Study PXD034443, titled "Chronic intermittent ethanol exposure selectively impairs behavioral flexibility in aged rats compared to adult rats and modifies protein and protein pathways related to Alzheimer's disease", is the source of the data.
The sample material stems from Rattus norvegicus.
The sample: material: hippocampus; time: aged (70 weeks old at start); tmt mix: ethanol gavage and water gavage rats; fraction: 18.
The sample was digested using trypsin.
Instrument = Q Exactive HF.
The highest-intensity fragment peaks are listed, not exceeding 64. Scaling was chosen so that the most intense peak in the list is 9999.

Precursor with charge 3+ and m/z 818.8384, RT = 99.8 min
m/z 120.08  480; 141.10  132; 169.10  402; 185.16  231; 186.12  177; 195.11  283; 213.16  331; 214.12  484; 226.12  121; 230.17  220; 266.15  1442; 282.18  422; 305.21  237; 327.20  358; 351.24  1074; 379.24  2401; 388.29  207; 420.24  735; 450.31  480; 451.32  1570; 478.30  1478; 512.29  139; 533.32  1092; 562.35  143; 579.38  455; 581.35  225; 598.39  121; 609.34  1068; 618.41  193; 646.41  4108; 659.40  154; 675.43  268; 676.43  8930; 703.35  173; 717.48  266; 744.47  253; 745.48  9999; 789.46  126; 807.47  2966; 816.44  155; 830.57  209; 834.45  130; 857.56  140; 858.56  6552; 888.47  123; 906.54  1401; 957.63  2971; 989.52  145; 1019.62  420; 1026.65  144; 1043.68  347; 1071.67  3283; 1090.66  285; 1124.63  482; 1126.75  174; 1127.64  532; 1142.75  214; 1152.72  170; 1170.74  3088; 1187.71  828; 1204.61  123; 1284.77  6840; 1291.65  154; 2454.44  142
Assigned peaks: 745.48 b4, 676.43 y3, 1284.77 y9, 858.56 b5, 646.41 b3, 1071.67 b7, 1170.74 b8, 957.63 b6, 807.47 y4, 379.24 int. PPAI, 451.32 y1, 478.30 int. PPAIV, 266.15 int. PPA, 906.54 y5, 533.32 b2, 609.34 int. PPAIVM, 1187.71 y8, 420.24 b1, 214.12 int. VN, 579.38 y2, 282.18 int. PAI, 1019.62 y6, 169.10 int. PA, 327.20 int. IVN, 1043.68 a7, 213.16 int. IV, 1090.66 y7, 195.11 int. PP, 717.48 a4, 305.21 intact tag, 185.16 int. IV-CO, 1142.75 a8, 830.57 a5, 618.41 a3, 186.12 int. VN-CO, 1152.72 b8-H2O, 659.40 y3-NH3, 562.35 y2-NH3, 512.29 int. PAIVM, 141.10 int. PA-CO, 789.46 y4-H2O, 226.12 int. PQ
ID: (tmtpro)-DIIVIVNVPPAIVMPQK(tmtpro) [99%]
Molecular formula: C102[13C]14H198N22[15N]4O28S
Calculated monoisotopic mass: 2453.4941 Da
Precursor mass error: -0.3 ppm
Explained intensity: 92%
Cleavages seen: 16 of 16
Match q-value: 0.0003
Source protein: Neural cell adhesion molecule 2 (Ncam2, Q6RKB3)
Position in protein: 200-216
Residues whose order the peaks leave open: none